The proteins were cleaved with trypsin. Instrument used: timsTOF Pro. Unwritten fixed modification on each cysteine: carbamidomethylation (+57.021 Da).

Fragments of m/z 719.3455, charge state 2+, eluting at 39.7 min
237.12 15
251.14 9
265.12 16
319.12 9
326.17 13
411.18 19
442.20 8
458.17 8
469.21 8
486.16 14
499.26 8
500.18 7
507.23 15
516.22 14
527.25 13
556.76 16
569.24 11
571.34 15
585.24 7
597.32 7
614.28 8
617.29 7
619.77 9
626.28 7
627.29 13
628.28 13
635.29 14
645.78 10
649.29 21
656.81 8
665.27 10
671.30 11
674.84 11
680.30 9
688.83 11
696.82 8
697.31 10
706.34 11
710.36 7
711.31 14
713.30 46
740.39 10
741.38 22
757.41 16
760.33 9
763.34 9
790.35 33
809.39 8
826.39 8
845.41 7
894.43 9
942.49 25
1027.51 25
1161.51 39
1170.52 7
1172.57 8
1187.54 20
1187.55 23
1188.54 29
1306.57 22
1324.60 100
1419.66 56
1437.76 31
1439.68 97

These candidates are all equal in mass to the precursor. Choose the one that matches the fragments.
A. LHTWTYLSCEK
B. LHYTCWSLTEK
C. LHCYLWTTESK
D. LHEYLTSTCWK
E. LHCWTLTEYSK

Chosen: E (LHCWTLTEYSK).

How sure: almost certain, 99%
What each peak is:
b(3)	411.18
y(5)	627.29
b(5)-H2O	680.30
y(6)	740.39
b(7)-H2O	894.43
y(8)	1027.51
y(9)-NH3	1170.52
y(9)	1187.54
y(9)+i	1188.54
y(10)-H2O	1306.57
y(10)	1324.60
Likely co-fragmented peptide: TYETGQGEPDLVK (2+), giving b(2) 265.12, y(5) 571.34, y(7) 757.41, y(9) 942.49, y(11) 1172.57